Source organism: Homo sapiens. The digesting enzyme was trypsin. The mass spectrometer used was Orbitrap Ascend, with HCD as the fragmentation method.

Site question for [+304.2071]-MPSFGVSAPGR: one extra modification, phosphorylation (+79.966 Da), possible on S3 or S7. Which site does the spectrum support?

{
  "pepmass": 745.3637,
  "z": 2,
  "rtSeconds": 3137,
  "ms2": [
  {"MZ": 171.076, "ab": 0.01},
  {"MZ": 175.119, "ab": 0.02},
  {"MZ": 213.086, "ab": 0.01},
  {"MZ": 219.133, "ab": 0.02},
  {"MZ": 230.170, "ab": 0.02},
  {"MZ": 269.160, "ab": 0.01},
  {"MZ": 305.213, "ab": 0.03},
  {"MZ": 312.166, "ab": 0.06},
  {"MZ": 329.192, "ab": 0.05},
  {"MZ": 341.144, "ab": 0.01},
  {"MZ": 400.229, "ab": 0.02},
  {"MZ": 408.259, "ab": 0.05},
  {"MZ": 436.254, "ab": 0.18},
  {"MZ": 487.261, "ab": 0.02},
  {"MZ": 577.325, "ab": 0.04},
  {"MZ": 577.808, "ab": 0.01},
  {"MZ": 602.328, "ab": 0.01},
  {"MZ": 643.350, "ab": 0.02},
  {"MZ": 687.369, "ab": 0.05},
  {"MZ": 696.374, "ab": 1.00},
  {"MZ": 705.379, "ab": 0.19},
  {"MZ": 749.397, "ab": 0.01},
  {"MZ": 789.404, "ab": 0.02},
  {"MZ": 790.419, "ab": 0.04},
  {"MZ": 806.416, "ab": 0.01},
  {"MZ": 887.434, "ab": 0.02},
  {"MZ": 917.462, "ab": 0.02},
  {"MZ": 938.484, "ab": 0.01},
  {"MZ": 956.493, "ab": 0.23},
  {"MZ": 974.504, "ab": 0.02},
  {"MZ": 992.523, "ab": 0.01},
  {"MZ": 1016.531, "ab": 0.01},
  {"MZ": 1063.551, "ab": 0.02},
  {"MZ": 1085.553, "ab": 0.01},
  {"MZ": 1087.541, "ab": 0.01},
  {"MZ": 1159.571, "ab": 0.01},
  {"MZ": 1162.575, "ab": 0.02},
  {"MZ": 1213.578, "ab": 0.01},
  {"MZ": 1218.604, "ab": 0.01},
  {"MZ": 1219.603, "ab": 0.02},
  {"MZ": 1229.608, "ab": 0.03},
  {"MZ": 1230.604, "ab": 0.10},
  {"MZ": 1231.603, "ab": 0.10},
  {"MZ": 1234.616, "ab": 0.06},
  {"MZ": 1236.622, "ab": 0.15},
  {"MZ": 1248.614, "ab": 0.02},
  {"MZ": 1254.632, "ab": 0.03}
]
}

The site is S3, and the peptide is written [+304.2071]-MPS[+79.9663]FGVSAPGR. Ion evidence (y5 at 487.261, y7 at 643.350 and y8 at 790.419) fits S3, not S7.

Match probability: 0.99
Fragment matches: 696.374 (parent-H3PO4++) | 956.493 (y10-H3PO4) | 436.254 (b1) | 312.166 (y3-NH3) | 329.192 (y3) | 408.259 (a1) | 790.419 (y8) | 305.213 (intact tag) | 487.261 (y5) | 400.229 (y4) | 1063.551 (b8-H3PO4) | 175.119 (y1) | 643.350 (y7) | 602.328 (b3-H3PO4) | 806.416 (b5-H3PO4) | 992.523 (b7-H3PO4) | 749.397 (b4-H3PO4)